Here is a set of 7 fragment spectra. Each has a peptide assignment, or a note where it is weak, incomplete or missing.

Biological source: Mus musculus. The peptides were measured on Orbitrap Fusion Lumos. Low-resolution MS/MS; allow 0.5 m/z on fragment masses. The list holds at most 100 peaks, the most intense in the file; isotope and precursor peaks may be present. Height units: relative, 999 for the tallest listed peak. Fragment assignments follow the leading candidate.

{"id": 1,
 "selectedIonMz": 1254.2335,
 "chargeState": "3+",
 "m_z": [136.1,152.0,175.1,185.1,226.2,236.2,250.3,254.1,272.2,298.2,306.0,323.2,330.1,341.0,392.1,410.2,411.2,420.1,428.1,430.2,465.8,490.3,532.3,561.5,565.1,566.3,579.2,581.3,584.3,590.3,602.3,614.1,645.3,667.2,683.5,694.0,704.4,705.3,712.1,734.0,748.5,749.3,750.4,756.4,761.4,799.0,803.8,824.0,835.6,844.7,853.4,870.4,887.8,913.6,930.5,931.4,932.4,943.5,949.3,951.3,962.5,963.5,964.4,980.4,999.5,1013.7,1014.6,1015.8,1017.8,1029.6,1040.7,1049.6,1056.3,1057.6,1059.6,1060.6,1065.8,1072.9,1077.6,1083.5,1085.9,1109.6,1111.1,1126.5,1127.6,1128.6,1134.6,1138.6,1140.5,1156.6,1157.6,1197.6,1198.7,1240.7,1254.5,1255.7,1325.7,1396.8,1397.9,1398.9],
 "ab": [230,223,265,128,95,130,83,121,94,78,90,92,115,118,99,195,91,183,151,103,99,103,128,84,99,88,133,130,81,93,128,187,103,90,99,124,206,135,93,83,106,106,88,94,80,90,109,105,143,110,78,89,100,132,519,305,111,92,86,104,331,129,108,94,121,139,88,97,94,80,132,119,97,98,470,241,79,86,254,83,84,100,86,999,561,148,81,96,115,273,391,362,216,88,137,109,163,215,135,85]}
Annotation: 175.1: y1+ +R; 532.3: y6+; 704.4: y8+ +AT; 930.5: y10+ +PE; 465.8: y10++; 1029.6: y11+ +V; 1126.5: y12+ +P; 1197.6: y13+ +A; 1325.7: y14+ +Q; 1396.8: y15+ +A; 1065.8: y22++; 185.1: b2+ +SP; 272.2: b3+ +S; 330.1: y3-NH3+; 254.1: b3-H2O+; 428.1: b5-H3PO4+; 1083.5: b12-H3PO4+; 1013.7: b20-H3PO4++; 1109.6: y23++ or y12-NH3+; 931.4: y10+ iso1; 1127.6: y12+ iso1; 1198.7: y13+ iso1; 1397.9: y15+ iso1
Peptide: SPSSS(ph)PSSSAPEPQHSEHNLAAVAQAPVPEATGGAGDR
Match probability: 30%
Next best: SPSSSPSSSAPEPQHS(ph)EHNLAAVAQAPVPEATGGAGDR (prob. 15%); SPSS(ph)SPSSSAPEPQHSEHNLAAVAQAPVPEATGGAGDR (prob. 10%); SPSSSPSSS(ph)APEPQHSEHNLAAVAQAPVPEATGGAGDR (prob. 10%)
The site of the modification is ambiguous.
Precursor neutral mass: 3759.679 Da

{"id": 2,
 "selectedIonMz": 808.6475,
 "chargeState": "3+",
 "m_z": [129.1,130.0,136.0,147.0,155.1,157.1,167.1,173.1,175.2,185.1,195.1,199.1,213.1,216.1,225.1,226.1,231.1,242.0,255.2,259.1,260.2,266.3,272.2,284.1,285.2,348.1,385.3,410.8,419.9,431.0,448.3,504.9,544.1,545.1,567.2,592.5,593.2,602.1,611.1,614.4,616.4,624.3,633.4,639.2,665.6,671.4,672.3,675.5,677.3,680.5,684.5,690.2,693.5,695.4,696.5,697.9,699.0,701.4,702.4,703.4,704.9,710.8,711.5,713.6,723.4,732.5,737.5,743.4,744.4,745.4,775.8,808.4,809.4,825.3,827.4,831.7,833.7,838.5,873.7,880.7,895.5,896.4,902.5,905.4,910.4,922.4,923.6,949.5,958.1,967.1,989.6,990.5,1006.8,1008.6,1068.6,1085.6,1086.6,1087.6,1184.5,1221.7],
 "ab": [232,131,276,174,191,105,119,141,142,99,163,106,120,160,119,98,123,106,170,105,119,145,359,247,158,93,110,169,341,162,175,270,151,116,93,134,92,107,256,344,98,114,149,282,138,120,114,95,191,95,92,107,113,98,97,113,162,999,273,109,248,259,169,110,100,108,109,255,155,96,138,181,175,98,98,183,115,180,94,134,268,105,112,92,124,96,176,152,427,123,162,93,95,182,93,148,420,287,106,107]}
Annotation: 175.2: y1+ +R; 272.2: y2+ +P; 385.3: y3+ +I; 614.4: y5+ +TQ; 701.4: y6+ +S; 838.5: y7+ +H; 419.9: y7++; 895.5: y8+ +G; 1008.6: y9+ +L; 611.1: y11++ +PD; 216.1: b2+ +TN; 157.1: y1-H2O+; 255.2: y2-NH3+; 199.1: b2-NH3+; 702.4: y6+ iso1; 896.4: y8+ iso1
Peptide: TNS(ph)S(ph)DSERS(ph)PDLGHSTQIPR
Match probability: 80%
Next best: TNS(ph)S(ph)DS(ph)ERSPDLGHSTQIPR (prob. 10%); TNS(ph)SDS(ph)ERS(ph)PDLGHSTQIPR (prob. 5%)
The site of the modification is ambiguous.
Protein's organism: Mus musculus | Precursor neutral mass: 2422.921 Da

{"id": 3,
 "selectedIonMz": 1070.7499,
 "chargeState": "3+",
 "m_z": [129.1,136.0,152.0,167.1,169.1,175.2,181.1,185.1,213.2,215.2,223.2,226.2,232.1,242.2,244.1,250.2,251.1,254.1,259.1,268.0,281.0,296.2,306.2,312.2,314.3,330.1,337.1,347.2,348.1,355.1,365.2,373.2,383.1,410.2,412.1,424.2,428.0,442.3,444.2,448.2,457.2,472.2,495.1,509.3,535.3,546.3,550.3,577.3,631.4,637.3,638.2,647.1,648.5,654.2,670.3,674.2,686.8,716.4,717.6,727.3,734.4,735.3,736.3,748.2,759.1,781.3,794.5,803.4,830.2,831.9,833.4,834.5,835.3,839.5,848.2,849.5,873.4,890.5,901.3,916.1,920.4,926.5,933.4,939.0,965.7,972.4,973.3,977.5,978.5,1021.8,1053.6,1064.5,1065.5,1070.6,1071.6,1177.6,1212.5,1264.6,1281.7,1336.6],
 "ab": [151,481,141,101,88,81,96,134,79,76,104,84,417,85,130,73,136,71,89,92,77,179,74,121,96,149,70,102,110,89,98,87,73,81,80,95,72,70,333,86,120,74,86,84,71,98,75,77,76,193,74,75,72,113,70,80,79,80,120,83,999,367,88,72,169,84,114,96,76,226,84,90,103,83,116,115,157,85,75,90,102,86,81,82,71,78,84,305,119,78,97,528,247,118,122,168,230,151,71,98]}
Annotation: 175.2: y1+ +R; 232.1: y2+ +G; 550.3: y6+; 637.3: y7+ +S; 734.4: y8+ +P; 833.4: y9+ +V; 920.4: y10+ +S; 977.5: y11+ +G; 1064.5: y12+ +S; 1177.6: y13+ +I; 1264.6: y14+ +S; 373.2: b3+ +EDK; 535.3: b9++; 215.2: y2-NH3+; 716.4: y8-H2O+; 355.1: b3-H2O+; 442.3: b4-H3PO4+; 835.3: b7-H2O+; 638.2: y7+ iso1; 735.3: y8+ iso1; 978.5: y11+ iso1; 1065.5: y12+ iso1
Peptide: EDKS(ph)PSEEST(ph)TTTS(ph)PESISGSVPSSGSSGR
Match probability: 30%
Next best: EDKS(ph)PSEESTT(ph)TTS(ph)PESISGSVPSSGSSGR (prob. 30%); EDKS(ph)PSEEST(ph)TTT(ph)SPESISGSVPSSGSSGR (prob. 5%); EDKS(ph)PSEESTT(ph)TT(ph)SPESISGSVPSSGSSGR (prob. 5%)
The site of the modification is ambiguous.
Precursor neutral mass: 3209.228 Da

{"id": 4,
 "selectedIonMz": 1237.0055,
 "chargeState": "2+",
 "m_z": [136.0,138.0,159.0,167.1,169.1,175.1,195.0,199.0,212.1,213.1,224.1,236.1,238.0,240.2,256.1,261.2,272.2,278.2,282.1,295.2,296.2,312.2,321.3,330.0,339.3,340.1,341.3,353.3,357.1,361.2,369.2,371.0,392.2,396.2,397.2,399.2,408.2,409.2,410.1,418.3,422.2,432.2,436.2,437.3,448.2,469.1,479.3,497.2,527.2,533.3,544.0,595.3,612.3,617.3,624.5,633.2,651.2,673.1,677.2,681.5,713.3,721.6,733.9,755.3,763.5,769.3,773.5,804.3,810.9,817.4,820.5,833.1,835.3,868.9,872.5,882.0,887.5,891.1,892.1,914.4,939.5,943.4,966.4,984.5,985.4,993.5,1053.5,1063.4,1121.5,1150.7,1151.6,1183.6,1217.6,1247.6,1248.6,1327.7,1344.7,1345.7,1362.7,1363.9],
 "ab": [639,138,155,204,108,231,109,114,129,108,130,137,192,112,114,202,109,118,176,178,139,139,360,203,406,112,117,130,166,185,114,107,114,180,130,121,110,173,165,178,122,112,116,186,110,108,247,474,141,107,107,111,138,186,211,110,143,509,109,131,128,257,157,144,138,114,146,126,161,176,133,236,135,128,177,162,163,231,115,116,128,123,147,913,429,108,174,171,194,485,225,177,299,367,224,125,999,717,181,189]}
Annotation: 175.1: y1+ +R; 361.2: y2+ +W; 432.2: y3+ +A; 617.3: y6+ +GGA; 773.5: y8+ +GV; 887.5: y10+ +GG; 984.5: y11+ +P; 1248.6: y13+ +PS(ph); 1345.7: y14+ +P; 256.1: b3+ +ASP; 357.1: b4+ +T; 595.3: b6+ +GT(ph); 1053.5: y12-H3PO4+; 1150.7: y13-H3PO4+; 1247.6: y14-H3PO4+; 1344.7: y15-H3PO4+; 673.1: y15-H3PO4++; 339.3: b4-H2O+; 396.2: b5-H2O+; 497.2: b6-H3PO4+; 985.4: y11+ iso1
Peptide: ASPTGT(ph)PGTT(ph)PPPS(ph)PGGGVGGAAWR
Match probability: 80%
Next best: ASPTGT(ph)PGT(ph)TPPPS(ph)PGGGVGGAAWR (prob. 10%)
The site of the modification is ambiguous.
Protein's organism: Mus musculus | Precursor neutral mass: 2471.996 Da

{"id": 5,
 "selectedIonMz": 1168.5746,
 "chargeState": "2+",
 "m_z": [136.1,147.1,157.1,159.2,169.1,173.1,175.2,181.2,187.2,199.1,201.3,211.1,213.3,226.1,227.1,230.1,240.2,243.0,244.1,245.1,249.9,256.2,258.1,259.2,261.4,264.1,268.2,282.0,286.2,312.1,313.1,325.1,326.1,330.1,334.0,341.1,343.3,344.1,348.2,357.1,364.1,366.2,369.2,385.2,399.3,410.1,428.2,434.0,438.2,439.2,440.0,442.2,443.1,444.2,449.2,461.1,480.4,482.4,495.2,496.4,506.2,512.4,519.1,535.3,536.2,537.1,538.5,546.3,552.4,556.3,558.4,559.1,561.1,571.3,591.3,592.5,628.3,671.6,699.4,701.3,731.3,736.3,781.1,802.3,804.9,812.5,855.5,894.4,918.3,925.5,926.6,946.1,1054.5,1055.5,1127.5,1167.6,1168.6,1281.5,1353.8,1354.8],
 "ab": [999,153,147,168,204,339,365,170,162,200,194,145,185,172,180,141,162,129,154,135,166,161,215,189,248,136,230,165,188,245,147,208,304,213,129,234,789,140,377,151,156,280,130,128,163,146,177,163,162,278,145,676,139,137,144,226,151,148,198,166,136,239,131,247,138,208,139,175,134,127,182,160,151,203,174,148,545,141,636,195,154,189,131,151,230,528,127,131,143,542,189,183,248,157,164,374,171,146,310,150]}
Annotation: 175.2: y1+ +R; 343.3: y3+ +PA; 442.2: y4+ +V; 699.4: y7+ +AGE; 812.5: y8+ +L; 925.5: y9+ +L; 1054.5: y10+ +E; 1353.8: y13+ +GEL; 173.1: b2+ +TA; 286.2: b3+ +L; 157.1: y1-H2O+; 268.2: b3-H2O+; 258.1: a3+; 571.3: y5+ or b6+; 628.3: y6+ or b7+; 443.1: y4+ iso1; 926.6: y9+ iso1; 1055.5: y10+ iso1; 1354.8: y13+ iso1
Peptide: TALPTSGSST(ph)GELELLAGEVPAR
Match probability: 30%
Next best: TALPTSGSS(ph)TGELELLAGEVPAR (prob. 25%); TALPTSGS(ph)STGELELLAGEVPAR (prob. 25%); TALPT(ph)SGSSTGELELLAGEVPAR (prob. 10%)
The site of the modification is ambiguous.
Protein's organism: Mus musculus | Precursor neutral mass: 2335.135 Da

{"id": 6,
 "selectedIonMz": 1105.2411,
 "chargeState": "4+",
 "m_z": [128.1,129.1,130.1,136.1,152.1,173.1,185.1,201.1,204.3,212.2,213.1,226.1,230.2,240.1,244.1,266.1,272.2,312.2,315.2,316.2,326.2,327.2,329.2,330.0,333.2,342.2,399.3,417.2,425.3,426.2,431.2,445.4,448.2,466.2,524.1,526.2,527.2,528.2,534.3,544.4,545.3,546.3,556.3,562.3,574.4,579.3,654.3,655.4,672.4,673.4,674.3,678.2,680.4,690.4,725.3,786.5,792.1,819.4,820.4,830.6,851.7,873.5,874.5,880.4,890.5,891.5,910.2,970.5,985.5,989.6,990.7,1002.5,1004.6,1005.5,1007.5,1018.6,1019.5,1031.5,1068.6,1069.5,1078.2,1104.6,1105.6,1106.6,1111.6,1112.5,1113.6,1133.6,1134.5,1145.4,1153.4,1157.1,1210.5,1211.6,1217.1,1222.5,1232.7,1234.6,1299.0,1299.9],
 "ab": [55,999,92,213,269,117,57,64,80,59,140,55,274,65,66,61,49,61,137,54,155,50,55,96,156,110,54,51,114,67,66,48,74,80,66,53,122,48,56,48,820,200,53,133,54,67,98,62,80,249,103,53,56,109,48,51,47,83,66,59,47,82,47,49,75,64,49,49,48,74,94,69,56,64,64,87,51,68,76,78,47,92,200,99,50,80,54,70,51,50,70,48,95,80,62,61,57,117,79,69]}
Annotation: 204.3: y2+ +GK; 333.2: y3+ +E; 448.2: y4+ +D; 545.3: y5+ +P; 673.4: y6+ +K; 786.5: y7+ +L; 873.5: y8+ +S; 1002.5: y9+ +E; 1133.6: y10+ +M; 1234.6: y11+ +T; 201.1: b2+ +VT; 329.2: b3+ +K; 890.5: b8+; 1018.6: b9+ +Q; 574.4: b10++ +E; 129.1: y1-H2O+; 315.2: y3-H2O+; 431.2: y4-NH3+; 527.2: y5-H2O+; 312.2: b3-NH3+; 173.1: a2+; 136.1: immonium Y; 546.3: y5+ iso1; 674.3: y6+ iso1; 874.5: y8+ iso1; 1019.5: b9+ iso1; 1134.5: y10+ iso1
Peptide: VTKPDLVHQEAVDKEES(ph)YES(ph)SGEHESLTMESLKPDEGK
Match probability: 15%
Next best: VTKPDLVHQEAVDKEES(ph)YESS(ph)GEHESLTMESLKPDEGK (prob. 15%); VTKPDLVHQEAVDKEES(ph)YESSGEHES(ph)LTMESLKPDEGK (prob. 15%); VTKPDLVHQEAVDKEESYES(ph)SGEHES(ph)LTMESLKPDEGK (prob. 10%)
The site of the modification is ambiguous.
Precursor neutral mass: 4416.935 Da

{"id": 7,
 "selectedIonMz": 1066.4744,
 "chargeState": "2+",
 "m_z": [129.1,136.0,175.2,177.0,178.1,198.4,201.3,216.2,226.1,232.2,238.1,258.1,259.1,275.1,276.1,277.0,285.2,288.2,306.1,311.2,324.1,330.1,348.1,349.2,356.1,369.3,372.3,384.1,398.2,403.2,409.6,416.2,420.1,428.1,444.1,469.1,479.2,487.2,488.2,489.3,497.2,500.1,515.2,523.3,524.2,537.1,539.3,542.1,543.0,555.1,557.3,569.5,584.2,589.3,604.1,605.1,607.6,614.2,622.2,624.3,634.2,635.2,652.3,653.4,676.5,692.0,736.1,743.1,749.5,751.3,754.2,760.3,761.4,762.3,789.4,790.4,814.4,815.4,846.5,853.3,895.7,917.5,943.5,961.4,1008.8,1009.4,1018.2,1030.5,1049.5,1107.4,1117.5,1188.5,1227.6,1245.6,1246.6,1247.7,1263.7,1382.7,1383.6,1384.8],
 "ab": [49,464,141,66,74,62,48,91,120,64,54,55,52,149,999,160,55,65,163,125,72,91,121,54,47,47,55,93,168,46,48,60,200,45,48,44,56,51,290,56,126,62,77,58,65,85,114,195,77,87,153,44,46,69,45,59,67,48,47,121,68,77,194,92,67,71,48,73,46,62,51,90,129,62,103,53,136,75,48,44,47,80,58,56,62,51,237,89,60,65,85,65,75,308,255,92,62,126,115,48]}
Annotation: 175.2: y1+ +R; 276.1: y2+ +T; 488.2: y4+ +PD; 201.3: b2+ +LS; 416.2: b4+ +QS; 515.2: b5+ +V; 652.3: b6+ +H; 789.4: b7+ +H; 846.5: b8+ +G; 917.5: b9+ +A; 258.1: y2-H2O+; 557.3: y5-H3PO4+; 751.3: y6-NH3+; 814.4: y8-H3PO4+; 943.5: y9-H3PO4+; 1030.5: y10-H3PO4+; 1117.5: y11-H3PO4+; 1188.5: y12-H3PO4+; 1245.6: y13-H3PO4+; 1382.7: y14-H3PO4+; 760.3: y15-H3PO4++; 311.2: b3-H2O+; 398.2: b4-H2O+; 497.2: b5-H2O+; 634.2: b6-H2O+; 635.2: b6-NH3+; 487.2: a5+; 624.3: a6+; 761.4: a7+; 489.3: y4+ iso1; 653.4: b6+ iso1; 790.4: b7+ iso1; 815.4: y8-H3PO4+ iso1; 1246.6: y13-H3PO4+ iso1; 1383.6: y14-H3PO4+ iso1
Peptide: LSQSVHHGASSEGSLS(ph)PDTR
Match probability: 85%
Next best: LSQSVHHGASS(ph)EGSLSPDTR (prob. 5%)
The site of the modification is ambiguous.
Theoretical neutral mass: 2130.9331 Da | Share of listed intensity explained: 48% | Cleavages seen: 10 of 19 | Protein's organism: Mus musculus | Precursor neutral mass: 2130.934 Da